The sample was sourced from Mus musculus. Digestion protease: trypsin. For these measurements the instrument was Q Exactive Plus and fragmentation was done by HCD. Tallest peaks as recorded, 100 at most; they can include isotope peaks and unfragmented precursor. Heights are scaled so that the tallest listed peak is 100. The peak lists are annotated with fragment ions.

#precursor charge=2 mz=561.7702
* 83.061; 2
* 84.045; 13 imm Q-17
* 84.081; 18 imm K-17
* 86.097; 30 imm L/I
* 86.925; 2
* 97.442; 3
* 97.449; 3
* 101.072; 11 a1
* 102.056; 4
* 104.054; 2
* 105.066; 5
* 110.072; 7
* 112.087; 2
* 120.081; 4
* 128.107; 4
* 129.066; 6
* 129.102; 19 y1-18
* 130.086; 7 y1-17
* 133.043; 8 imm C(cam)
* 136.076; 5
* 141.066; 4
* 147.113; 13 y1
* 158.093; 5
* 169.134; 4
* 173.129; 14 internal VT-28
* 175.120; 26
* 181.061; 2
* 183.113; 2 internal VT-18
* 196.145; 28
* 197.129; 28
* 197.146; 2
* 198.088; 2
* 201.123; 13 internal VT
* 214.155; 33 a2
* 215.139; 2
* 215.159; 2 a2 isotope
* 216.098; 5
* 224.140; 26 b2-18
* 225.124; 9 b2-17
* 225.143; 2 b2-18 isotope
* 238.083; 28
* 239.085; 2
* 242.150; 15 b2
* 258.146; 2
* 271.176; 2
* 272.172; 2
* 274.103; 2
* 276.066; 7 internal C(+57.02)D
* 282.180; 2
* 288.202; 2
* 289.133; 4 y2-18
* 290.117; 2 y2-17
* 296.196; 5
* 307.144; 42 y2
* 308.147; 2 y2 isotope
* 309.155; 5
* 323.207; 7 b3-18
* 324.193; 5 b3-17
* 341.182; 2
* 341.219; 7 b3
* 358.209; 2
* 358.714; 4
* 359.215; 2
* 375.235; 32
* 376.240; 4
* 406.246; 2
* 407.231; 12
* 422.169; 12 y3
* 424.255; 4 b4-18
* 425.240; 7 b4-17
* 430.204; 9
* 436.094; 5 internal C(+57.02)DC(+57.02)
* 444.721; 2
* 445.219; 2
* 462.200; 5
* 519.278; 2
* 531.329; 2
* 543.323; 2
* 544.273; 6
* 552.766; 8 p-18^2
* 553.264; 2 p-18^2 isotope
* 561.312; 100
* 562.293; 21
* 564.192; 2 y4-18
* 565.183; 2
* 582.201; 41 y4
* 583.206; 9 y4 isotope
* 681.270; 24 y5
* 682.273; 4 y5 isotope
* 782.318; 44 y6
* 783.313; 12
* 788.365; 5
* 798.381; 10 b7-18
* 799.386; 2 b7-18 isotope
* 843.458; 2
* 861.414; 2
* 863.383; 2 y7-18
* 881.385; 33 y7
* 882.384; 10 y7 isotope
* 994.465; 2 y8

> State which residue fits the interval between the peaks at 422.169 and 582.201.
Delta = 160.032; match: cysteine (C) with carbamidomethylation (residue mass 160.031).

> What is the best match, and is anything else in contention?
{"QLVTVC(+57.02)DC(+57.02)K": "99%"}

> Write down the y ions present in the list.
y1, y2, y3, y4, y5, y6, y7 and y8.

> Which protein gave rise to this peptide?
Inositol polyphosphate-4-phosphatase type I A (Inpp4a, Q9EPW0), residues 458 to 466.

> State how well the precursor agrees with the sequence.
The theoretical value, m/z 561.7677, yields a relative error of +4.4 ppm.